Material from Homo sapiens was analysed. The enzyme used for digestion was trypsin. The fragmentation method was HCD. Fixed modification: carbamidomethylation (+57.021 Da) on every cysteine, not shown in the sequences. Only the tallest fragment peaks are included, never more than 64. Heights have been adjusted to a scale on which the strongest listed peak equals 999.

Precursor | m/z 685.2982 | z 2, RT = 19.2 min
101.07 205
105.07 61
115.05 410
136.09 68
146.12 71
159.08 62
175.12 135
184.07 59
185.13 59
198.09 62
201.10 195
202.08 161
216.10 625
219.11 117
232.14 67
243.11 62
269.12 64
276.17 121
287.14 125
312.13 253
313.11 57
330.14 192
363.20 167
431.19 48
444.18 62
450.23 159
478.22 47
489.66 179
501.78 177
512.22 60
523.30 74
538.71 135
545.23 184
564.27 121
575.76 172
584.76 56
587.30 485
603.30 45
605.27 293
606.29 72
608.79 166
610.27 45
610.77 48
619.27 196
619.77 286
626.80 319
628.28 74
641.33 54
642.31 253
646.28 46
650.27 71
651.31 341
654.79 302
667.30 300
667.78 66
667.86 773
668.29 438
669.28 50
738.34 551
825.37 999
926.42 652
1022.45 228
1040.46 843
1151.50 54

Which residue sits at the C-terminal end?
Arginine, R.

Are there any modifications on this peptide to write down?
Yes. On the peptide: carbamylation on the N-terminus.

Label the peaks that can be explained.
175.12 (y1 +R), 276.17 (y2 +T), 363.20 (y3 +S), 450.23 (y4 +S), 564.27 (y5 +N), 651.31 (y6 +S), 738.34 (y7 +S), 825.37 (y8 +S), 926.42 (y9 +T), 1040.46 (y10 +N), 584.76 (y11^2 +Q), 628.28 (y12^2 +S), 115.05 (b1 +(carb)-A), 202.08 (b2 +S), 330.14 (b3 +Q), 444.18 (b4 +N), 545.23 (b5 +T), 1022.45 (y10-H2O), 512.22 (y10-NH3^2), 1151.50 (y11-NH3), 575.76 (y11-H2O^2), 619.27 (y12-H2O^2), 619.77 (y12-NH3^2), 184.07 (b2-H2O), 312.13 (b3-H2O), 313.11 (b3-NH3), 198.09 (int SQ-H2O), 216.10 (int SQ), 243.11 (int QN), 431.19 (int SQNT), 101.07 (Q immonium)

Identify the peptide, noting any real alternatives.
(carb)-ASQNTSSSNSSTR (99%)

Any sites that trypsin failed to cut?
Missed sites: 0.